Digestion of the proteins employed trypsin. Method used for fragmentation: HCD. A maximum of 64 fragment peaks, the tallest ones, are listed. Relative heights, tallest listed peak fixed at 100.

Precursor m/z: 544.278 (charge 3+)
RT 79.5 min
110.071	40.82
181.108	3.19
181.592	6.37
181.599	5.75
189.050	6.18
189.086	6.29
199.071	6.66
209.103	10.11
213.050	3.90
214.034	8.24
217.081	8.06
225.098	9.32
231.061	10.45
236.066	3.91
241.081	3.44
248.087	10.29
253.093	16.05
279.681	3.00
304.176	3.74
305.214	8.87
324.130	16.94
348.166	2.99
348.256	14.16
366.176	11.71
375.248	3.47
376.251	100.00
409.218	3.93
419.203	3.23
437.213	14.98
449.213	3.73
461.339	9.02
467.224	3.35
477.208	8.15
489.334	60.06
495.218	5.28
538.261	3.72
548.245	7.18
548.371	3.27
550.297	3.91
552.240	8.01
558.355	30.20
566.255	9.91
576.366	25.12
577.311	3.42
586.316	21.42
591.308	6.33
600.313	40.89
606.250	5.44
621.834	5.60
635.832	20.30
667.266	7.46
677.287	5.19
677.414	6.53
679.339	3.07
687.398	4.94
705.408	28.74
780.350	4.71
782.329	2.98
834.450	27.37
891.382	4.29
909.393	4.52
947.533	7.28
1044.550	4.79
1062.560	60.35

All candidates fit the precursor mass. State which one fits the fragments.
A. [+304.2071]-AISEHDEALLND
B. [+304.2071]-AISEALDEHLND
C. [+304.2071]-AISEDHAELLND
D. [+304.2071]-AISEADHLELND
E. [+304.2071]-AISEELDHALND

Candidate E.

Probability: 0.99
Ions assigned: {"b1": 376.25, "b7": 1062.56, "b2": 489.33, "b8^2": 600.31, "imm. H": 110.07, "b3-H2O": 558.36, "b4": 705.41, "b5": 834.45, "b3": 576.37, "b9^2": 635.83, "int(DHA)": 324.13, "int(DH)": 253.09, "int(LDHA)": 437.21, "a1": 348.26, "int(LDH)": 366.18, "y2-NH3": 231.06, "y2": 248.09, "int(HA)": 209.10, "int(DH-CO)": 225.10, "a2": 461.34, "whole tag": 305.21, "int(SE)": 217.08, "y5-NH3": 552.24, "y6-NH3": 667.27, "b6": 947.53, "int(SE-H2O)": 199.07, "a4": 677.41, "b8-H2O^2": 591.31, "int(SE-CO)": 189.09, "int(ELDH)": 495.22, "b4-H2O": 687.40, "b7-H2O": 1044.55, "y7-NH3": 780.35, "y8-NH3": 909.39, "a3": 548.37, "int(HA-CO)": 181.11}